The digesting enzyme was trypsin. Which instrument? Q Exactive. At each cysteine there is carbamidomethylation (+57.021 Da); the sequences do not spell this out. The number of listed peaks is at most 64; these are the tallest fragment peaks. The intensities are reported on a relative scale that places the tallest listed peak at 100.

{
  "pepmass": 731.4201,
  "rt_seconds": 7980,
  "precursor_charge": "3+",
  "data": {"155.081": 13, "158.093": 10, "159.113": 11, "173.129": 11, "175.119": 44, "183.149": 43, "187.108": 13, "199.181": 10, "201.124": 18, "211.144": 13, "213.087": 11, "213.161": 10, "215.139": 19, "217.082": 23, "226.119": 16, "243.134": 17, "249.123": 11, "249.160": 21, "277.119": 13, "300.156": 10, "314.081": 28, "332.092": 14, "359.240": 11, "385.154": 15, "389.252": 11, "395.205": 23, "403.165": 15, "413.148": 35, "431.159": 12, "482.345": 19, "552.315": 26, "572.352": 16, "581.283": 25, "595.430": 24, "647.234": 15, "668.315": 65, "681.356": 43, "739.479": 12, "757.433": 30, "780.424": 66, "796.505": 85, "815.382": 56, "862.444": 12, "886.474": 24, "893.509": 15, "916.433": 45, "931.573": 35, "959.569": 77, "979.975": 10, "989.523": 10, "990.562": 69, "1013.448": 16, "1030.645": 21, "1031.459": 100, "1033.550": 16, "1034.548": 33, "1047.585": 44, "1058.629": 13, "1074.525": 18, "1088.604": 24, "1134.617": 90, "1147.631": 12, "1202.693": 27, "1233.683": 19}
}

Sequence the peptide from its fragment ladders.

In neutral form, the 3+ precursor at m/z 731.4201 has a mass of 2191.238 Da.

With water plus a proton (19.018) as the starting point, the y ladder from the C-terminus reads:
y1 175.119: +156.101 = R
y3 389.252: +214.133 = a gap that may be L/I + T (this step gives no order)
y4 552.315: +163.063 = Y
y5 681.356: +129.041 = E
y6 780.424: +99.068 = V
y7 893.509: +113.085 = L/I
y8 990.562: +97.053 = P
y9 1047.585: +57.023 = G
y10 1134.617: +87.032 = S
y11 1233.683: +99.066 = V
Final y -> MH+: 958.56 = a gap of unknown composition

b series, reading in from the N-terminus, initial value a proton (1.007):
b(n) 482.345: +481.338 = a gap of unknown composition
b(n) 595.430: +113.085 = L/I
b(n) 739.479: +144.049 = a gap that may be G + S (this step gives no order)
b(n) 796.505: +57.026 = G
b(n) 959.569: +163.064 = Y
b(n) 1058.629: +99.060 = V
b(n) 1202.693: +144.064 = a gap that may be G + S (this step gives no order)

These steps get as far as <gap 481.338>L<gap 144.049>GYVSGPLVEY<gap 214.133>R, leaving the gaps open. Read L as L or I.

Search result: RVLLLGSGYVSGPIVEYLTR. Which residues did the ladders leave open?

RVLL weighs 481.338, for the gap of 481.338.
GS weighs 144.053, for the gap of 144.049.
LT weighs 214.132, for the gap of 214.133.
Whole peptide: calculated 2191.236 Da, measured 2191.238.

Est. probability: 99%
Annotated peaks: 175.119 [y1], 389.252 [y3], 552.315 [y4], 681.356 [y5], 780.424 [y6], 893.509 [y7], 990.562 [y8], 1047.585 [y9], 1134.617 [y10], 1233.683 [y11], 482.345 [b4], 595.430 [b5], 739.479 [b7], 796.505 [b8], 959.569 [b9], 1058.629 [b10], 1202.693 [b12], 158.093 [y1-NH3], 931.573 [a9], 1030.645 [a10], 155.081 [GP internal], 159.113 [VS-CO internal], 183.149 [PI-CO internal], 187.108 [VS internal], 211.144 [PI internal], 213.161 [VL internal], 215.139 [LT internal]